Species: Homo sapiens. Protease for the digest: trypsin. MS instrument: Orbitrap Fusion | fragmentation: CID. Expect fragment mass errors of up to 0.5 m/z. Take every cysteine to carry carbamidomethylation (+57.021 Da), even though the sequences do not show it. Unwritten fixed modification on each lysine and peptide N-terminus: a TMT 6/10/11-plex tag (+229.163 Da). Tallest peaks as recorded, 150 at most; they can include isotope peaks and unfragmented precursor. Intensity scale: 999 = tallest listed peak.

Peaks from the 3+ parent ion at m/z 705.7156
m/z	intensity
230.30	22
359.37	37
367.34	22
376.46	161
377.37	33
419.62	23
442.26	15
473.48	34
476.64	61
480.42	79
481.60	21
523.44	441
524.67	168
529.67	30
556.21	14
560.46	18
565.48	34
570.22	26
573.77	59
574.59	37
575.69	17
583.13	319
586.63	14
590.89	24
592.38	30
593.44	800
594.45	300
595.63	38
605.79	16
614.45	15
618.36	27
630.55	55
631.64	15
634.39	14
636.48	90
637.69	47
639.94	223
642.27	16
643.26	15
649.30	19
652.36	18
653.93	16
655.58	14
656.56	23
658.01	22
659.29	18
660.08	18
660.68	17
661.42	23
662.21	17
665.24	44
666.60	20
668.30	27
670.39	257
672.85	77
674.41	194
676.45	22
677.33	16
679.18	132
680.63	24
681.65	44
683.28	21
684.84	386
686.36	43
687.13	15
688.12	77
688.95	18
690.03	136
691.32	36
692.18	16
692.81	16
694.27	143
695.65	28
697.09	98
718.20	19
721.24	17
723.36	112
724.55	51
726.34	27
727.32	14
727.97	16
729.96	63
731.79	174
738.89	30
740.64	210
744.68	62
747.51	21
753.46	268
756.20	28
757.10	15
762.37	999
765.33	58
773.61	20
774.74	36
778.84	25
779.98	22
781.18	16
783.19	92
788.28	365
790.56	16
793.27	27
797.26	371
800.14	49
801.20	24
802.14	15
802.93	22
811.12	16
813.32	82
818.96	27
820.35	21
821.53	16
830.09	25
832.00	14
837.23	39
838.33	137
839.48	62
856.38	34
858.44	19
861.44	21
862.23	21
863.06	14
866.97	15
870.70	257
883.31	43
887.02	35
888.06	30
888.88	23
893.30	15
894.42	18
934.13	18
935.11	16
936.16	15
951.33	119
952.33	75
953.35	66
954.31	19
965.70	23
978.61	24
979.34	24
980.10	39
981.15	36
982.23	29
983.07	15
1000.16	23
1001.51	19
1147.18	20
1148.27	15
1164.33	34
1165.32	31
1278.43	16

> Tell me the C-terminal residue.
Lysine, symbol K.

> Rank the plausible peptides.
1. HLIPM(+15.99)NPNDDSLFK, 0.99

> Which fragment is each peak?
376.46 (y1) | 377.37 (y1 isotope) | 523.44 (y2) | 583.13 (y8++) | 593.44 (b3) | 594.45 (b3 isotope) | 636.48 (y3) | 639.94 (y9++) | 697.09 (b10++) | 723.36 (y4) | 724.55 (y4 isotope) | 731.79 (b11-NH3++ or b11-H2O++) | 740.64 (b11++) | 762.37 (y11++) | 788.28 (b12-H2O++ or b12-NH3++) | 797.26 (b12++) | 838.33 (y5) | 839.48 (y5 isotope) | 870.70 (b13++) | 951.33 (b6) | 952.33 (b6 isotope)

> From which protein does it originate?
Plastin-1 (PLS1, Q14651), residues 144 to 157.

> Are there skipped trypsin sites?
Zero missed sites.

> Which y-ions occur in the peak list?
y1, y2, y3, y4, y5, y8, y9 and y11.